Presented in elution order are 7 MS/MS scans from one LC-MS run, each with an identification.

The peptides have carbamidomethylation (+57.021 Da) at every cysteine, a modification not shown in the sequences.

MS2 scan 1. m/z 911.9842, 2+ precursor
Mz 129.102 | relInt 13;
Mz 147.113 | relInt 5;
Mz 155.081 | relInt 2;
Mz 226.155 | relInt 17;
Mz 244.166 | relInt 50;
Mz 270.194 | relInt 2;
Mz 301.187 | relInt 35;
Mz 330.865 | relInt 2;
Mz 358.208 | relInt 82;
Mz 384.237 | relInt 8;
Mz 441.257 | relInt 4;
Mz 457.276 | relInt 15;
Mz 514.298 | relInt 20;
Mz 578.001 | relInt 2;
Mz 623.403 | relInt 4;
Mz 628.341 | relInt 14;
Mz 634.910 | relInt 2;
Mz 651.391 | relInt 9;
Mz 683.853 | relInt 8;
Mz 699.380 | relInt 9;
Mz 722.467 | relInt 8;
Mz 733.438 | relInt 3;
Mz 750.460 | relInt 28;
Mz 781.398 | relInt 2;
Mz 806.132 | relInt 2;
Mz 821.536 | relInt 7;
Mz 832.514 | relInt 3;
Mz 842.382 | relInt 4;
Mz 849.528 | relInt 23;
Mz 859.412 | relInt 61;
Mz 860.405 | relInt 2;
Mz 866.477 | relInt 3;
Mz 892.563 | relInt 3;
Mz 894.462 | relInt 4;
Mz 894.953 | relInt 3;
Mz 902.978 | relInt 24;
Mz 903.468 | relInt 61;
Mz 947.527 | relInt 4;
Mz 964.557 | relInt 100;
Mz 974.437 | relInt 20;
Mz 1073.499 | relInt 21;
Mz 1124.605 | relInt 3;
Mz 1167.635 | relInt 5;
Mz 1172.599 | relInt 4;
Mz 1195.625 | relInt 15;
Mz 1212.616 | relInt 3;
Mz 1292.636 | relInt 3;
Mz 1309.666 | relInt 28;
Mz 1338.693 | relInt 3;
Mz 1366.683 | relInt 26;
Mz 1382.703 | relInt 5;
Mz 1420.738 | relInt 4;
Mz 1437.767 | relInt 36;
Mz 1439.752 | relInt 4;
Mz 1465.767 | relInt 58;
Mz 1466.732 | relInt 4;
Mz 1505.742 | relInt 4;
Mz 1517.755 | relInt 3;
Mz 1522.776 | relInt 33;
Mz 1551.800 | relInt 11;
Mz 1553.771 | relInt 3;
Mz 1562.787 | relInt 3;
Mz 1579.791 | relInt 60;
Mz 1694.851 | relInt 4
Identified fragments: y1+ (147.113); y2+ (244.166); y3+ (301.187); y4+ (358.208); y5+ (457.276); y6+ (514.298); y7+ (628.341); y8+ (699.380); y9+ (859.412); y10+ (974.437); y11+ (1073.499); y14+ (1382.703); y16+ (1553.771); b2+ (270.194); b3+ (384.237); b4+ (441.257); b6+ (651.391); b7+ (750.460); b8+ (849.528); b9+ (964.557); b11+ (1195.625); b12+ (1309.666); b13+ (1366.683); b13++ (683.853); b14+ (1465.767); b15+ (1522.776); b16+ (1579.791); y1-H2O+ (129.102); y2-H2O+ (226.155); y9-NH3+ (842.382); b7-NH3+ (733.438); b8-NH3+ (832.514); b9-NH3+ (947.527); b12-NH3+ (1292.636); b15-NH3+ (1505.742); b16-NH3+ (1562.787); b16-H2O++ (781.398); a7+ (722.467); a8+ (821.536); a11+ (1167.635); a13+ (1338.693); a14+ (1437.767); a16+ (1551.800); p-H2O++ (902.978); p-NH3++ (903.468); internal GP (155.081)
Peptide call: RINGPLVVDCANGVGGPK
Probability correct: 99%
Modified residues: only the fixed ones
Elemental formula: C77H131N25O24S
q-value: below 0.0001

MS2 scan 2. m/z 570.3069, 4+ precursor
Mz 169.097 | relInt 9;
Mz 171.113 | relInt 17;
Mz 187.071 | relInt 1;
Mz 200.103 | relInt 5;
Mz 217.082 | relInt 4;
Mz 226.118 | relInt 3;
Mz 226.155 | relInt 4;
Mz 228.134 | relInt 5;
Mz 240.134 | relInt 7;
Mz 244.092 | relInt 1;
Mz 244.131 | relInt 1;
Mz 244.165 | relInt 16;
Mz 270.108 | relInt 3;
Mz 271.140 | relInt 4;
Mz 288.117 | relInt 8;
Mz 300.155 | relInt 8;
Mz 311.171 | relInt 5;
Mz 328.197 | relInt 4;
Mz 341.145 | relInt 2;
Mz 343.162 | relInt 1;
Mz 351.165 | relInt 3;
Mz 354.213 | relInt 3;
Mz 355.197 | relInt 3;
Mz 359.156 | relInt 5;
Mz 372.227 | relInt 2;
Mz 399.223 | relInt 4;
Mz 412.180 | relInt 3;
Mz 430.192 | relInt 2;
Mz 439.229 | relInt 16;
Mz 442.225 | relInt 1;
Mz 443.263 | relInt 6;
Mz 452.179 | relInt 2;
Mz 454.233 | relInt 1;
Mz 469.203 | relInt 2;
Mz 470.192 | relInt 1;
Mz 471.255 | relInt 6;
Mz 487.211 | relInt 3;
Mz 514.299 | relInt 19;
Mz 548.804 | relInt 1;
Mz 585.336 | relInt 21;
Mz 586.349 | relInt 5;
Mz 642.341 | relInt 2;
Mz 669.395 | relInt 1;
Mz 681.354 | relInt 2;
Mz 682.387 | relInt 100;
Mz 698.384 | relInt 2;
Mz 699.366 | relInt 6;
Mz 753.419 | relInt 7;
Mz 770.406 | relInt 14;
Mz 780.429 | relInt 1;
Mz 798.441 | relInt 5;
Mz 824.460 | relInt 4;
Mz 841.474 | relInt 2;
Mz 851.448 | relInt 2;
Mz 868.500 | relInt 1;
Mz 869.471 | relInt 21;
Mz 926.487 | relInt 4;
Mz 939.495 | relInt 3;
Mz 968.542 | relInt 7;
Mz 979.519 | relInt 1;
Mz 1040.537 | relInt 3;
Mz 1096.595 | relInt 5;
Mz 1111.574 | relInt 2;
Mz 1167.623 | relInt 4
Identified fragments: y2+ (244.165); y3+ (372.227); y4+ (443.263); y5+ (514.299); y6+ (585.336); y7+ (682.387); y8+ (753.419); y9+ (824.460); y10+ (939.495); y11+ (1040.537); y12+ (1111.574); b2+ (171.113); b3+ (300.155); b4+ (399.223); b6+ (642.341); b7+ (770.406); b8+ (869.471); b9+ (968.542); b10+ (1096.595); b10++ (548.804); b11+ (1167.623); y2-H2O+ (226.155); y3-H2O+ (354.213); y3-NH3+ (355.197); a8+ (841.474); internal AP (169.097); internal DA (187.071); internal QA (200.103); internal TD (217.082); internal QP (226.118); internal QV (228.134); internal AAP (240.134); internal DQ (244.092); internal KD (244.131); internal ATD-H2O (270.108); internal QAA (271.140); internal ATD (288.117); internal AAPA (311.171); internal DQV (343.162); internal AATD (359.156); internal PAAAQ (439.229); internal VKDQ (471.255)
Peptide call: AVEVKDQVVQAATDAAPAAAQPK
Probability correct: 99%
Modified residues: none
Elemental formula: C98H164N28O34
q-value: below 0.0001

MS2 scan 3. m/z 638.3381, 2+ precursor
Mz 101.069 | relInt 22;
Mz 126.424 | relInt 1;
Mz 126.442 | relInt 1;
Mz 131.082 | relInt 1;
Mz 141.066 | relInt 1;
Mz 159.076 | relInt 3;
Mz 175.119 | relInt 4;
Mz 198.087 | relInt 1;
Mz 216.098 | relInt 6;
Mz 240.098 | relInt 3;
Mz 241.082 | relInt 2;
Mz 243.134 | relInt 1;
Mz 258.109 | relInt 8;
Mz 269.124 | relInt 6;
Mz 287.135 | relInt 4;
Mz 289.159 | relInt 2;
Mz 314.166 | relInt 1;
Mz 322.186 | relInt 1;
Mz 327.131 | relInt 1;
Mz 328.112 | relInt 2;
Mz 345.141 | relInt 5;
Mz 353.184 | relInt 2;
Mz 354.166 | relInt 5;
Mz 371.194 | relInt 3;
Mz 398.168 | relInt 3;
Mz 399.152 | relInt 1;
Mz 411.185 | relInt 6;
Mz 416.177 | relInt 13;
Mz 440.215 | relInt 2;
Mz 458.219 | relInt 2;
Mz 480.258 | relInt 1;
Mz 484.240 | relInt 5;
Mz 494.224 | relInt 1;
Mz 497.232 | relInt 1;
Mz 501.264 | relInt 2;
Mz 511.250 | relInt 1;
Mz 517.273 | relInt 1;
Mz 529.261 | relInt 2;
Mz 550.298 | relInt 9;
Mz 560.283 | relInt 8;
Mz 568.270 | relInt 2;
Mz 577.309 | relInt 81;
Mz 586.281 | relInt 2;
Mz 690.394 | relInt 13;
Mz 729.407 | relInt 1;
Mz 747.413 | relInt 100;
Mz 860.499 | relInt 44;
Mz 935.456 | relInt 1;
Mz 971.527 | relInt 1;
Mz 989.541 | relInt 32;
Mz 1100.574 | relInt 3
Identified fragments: y1+ (175.119); y2+ (322.186); y4+ (480.258); y5+ (577.309); y6+ (690.394); y7+ (747.413); y8+ (860.499); y9+ (989.541); b2+ (159.076); b3+ (287.135); b4+ (416.177); b5+ (529.261); b6+ (586.281); y5-NH3+ (560.283); y7-H2O+ (729.407); y9-H2O+ (971.527); y10-NH3+ (1100.574); y10-H2O++ (550.298); b2-H2O+ (141.066); b3-H2O+ (269.124); b4-H2O+ (398.168); b4-NH3+ (399.152); b5-H2O+ (511.250); b6-H2O+ (568.270); a2+ (131.082); a5+ (501.264); internal SQ-H2O (198.087); internal SQ (216.098); internal QE-H2O (240.098); internal EL (243.134); internal QE (258.109); internal SQE-H2O (327.131); internal SQE (345.141); internal QEL-H2O (353.184); internal QEL (371.194); imm Q (101.069)
Peptide call: ASQELGLPGTFR
Probability correct: 99%
Modified residues: none
Elemental formula: C56H90N16O18
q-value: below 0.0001

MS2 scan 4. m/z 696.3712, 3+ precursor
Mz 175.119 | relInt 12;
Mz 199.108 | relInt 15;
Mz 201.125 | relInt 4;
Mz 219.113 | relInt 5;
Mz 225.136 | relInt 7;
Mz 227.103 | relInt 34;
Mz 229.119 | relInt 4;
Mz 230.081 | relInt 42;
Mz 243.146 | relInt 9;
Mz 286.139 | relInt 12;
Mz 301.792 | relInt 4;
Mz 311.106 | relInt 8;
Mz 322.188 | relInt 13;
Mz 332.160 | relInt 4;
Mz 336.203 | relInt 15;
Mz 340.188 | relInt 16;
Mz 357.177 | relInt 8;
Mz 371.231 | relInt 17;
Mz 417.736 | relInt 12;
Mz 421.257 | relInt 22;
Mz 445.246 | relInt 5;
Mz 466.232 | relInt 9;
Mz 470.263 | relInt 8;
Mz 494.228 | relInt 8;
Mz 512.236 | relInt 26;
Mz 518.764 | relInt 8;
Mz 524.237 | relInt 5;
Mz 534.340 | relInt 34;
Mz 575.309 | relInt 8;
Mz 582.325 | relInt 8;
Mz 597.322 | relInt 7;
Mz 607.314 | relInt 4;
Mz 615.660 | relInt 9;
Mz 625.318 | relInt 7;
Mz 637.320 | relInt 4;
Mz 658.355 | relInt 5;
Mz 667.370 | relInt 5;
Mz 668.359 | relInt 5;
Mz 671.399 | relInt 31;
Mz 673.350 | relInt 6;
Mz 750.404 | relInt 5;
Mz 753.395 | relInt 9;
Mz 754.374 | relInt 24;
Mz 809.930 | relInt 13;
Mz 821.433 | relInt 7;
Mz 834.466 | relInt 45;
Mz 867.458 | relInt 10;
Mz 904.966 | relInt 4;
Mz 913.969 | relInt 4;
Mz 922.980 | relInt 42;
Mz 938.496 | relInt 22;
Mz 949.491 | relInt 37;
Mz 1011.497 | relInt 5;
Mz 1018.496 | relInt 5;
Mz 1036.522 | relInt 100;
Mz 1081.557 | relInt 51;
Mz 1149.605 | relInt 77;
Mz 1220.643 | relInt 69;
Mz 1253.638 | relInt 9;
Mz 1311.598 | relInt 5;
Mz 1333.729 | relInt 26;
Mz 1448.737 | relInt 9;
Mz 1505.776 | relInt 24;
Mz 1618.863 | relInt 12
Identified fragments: y1+ (175.119); y2+ (322.188); y3+ (421.257); y4+ (534.340); y5+ (671.399); y5++ (336.203); y6+ (834.466); y6++ (417.736); y7+ (949.491); y8+ (1036.522); y8++ (518.764); y9+ (1149.605); y9++ (575.309); y10+ (1220.643); y11+ (1333.729); y11++ (667.370); y13+ (1505.776); y13++ (753.395); y14+ (1618.863); y14++ (809.930); y16++ (922.980); y16+++ (615.660); y17+++ (658.355); b3+ (243.146); b6+ (582.325); b8+ (754.374); b9+ (867.458); b10+ (938.496); b13+ (1253.638); y16-H2O++ (913.969); b3-H2O+ (225.136); internal PE-CO (199.108); internal LS (201.125); internal PE (227.103); internal DL (229.119); internal LGD (286.139); internal PEL (340.188); internal GDLA (357.177); internal PELGD (512.236); internal PELGDL (625.318)
Peptide call: GGKPELGDLALSDYHLVFR
Probability correct: 99%
Modified residues: none
Elemental formula: C95H147N25O28
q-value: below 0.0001

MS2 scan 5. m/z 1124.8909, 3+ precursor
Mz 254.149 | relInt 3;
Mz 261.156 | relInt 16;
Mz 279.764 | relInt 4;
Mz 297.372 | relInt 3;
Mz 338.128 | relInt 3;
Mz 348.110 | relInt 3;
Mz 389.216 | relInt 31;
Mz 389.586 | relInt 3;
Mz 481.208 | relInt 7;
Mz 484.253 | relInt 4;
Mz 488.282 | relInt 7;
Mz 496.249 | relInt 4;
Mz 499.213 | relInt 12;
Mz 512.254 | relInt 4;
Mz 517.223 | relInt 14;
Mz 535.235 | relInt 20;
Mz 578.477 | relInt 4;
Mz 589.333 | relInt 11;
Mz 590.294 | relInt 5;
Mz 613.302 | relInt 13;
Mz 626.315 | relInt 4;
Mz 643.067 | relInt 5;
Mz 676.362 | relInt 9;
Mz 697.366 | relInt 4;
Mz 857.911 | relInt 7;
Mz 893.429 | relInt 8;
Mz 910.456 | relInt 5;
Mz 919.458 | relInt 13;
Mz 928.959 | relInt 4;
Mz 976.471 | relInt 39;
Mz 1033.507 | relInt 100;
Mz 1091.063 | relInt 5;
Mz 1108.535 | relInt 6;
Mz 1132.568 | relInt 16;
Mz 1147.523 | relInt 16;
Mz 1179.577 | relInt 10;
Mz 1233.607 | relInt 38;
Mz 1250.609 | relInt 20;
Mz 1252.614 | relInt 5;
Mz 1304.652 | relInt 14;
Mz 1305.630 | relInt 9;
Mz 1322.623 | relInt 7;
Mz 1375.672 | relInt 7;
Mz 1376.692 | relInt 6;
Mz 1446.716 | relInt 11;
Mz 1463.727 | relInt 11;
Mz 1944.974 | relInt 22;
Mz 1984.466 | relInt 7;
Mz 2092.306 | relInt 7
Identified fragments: y3+ (261.156); y5+ (389.216); y6+ (488.282); y7+ (589.333); y8+ (676.362); y10+ (919.458); y11+ (976.471); y12+ (1033.507); y13+ (1132.568); y14+ (1233.607); y15+ (1304.652); y16+ (1375.672); y17+ (1446.716); b6+ (535.235); b12+ (1147.523); b6-H2O+ (517.223); internal PGAAAQ (496.249); internal PPGM[Oxidation]I (512.254); internal PPGM[Oxidation]IT (613.302)
Peptide call: TSSTSAPPGM[Oxidation]ITPGAAAQAAAAAAATVGGGWSTVGAGGK
Probability correct: 90%
Modified residues: oxidation on M10
Elemental formula: C142H230N42O51S
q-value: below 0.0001

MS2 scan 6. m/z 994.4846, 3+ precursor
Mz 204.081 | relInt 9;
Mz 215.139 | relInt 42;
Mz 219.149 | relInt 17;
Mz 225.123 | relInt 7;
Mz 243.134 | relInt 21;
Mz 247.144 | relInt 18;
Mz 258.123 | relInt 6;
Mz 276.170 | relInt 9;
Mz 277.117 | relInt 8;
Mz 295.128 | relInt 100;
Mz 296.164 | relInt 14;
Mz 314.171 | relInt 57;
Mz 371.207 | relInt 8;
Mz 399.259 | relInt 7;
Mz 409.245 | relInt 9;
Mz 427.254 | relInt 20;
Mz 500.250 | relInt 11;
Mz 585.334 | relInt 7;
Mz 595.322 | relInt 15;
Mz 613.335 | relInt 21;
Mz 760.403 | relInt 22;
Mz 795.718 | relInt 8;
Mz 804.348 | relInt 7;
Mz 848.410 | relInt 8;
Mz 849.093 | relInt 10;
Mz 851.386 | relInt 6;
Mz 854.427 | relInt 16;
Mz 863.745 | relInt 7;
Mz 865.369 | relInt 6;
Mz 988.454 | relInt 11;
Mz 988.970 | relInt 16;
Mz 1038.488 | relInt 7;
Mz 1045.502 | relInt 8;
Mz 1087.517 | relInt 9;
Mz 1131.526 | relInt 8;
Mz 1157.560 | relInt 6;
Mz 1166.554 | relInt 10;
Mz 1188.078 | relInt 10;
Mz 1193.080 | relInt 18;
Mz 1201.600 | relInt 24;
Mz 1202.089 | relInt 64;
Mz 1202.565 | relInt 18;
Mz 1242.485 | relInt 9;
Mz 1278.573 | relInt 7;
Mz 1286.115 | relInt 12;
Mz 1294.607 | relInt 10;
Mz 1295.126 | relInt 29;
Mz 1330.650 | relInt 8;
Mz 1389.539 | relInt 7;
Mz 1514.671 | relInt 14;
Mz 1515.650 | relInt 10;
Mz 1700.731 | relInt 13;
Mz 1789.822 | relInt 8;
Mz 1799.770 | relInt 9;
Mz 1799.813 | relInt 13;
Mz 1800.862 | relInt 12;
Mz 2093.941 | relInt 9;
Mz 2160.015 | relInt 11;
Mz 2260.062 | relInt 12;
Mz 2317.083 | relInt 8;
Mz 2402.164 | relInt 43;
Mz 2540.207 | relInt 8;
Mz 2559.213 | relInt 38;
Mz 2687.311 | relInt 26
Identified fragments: y2+ (295.128); y17+ (2093.941); b2+ (243.134); b3+ (314.171); b4+ (427.254); b5+ (613.335); b6+ (760.403); b20+ (2402.164); b22+ (2687.311); y2-H2O+ (277.117); b2-H2O+ (225.123); b3-H2O+ (296.164); b4-H2O+ (409.245); b5-H2O+ (595.322); b19-NH3++ (1157.560); b20-NH3++ (1193.080); b21-NH3++ (1286.115); a2+ (215.139); a4+ (399.259); internal VF-CO (219.149); internal VF (247.144); internal AW (258.123); internal FK (276.170); internal ALW (371.207)
Peptide call: EIALWFKPEELNQWNHHSAAWVFE
Probability correct: 90%
Modified residues: none
Elemental formula: C142H193N35O37
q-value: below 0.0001

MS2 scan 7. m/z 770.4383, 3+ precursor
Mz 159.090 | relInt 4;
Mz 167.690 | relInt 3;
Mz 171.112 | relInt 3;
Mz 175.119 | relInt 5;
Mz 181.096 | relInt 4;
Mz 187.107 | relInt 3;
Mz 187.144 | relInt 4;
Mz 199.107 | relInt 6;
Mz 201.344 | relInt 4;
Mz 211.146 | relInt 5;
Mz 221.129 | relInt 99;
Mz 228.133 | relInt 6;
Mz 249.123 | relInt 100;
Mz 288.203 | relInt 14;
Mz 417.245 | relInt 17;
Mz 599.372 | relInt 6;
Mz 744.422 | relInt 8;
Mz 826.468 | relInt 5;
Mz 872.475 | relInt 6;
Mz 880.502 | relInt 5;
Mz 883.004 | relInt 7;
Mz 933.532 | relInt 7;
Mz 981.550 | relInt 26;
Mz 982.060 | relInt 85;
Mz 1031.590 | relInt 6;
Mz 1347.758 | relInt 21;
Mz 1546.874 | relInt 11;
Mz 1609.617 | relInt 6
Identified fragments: y1+ (175.119); y2+ (288.203); y3+ (417.245); y6+ (744.422); y7+ (872.475); y12+ (1347.758); y17++ (981.550); b2+ (249.123); b16-H2O++ (880.502); a2+ (221.129); internal PT-CO (171.112); internal PT-H2O (181.096); internal PT (199.107); internal QV (228.133)
Peptide call: TFVPTLFRPPAPIQVLDELR
Probability correct: 90%
Modified residues: none
Elemental formula: C109H173N27O28
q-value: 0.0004

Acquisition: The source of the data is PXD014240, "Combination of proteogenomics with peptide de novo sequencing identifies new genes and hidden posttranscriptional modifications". Sampled organism(s): Sordaria macrospora. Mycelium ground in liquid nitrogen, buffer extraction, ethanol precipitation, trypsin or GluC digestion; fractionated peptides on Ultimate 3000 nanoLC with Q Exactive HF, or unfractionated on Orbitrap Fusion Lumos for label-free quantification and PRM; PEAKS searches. Conditions of this sample: strain: R19027 (wild type); genotype: wild type; genome: PRJNA391581; material: mycelium; time: 7 days; medium: BMM liquid medium; method: trypsin digestion, pH 8. The digest was prepared with trypsin.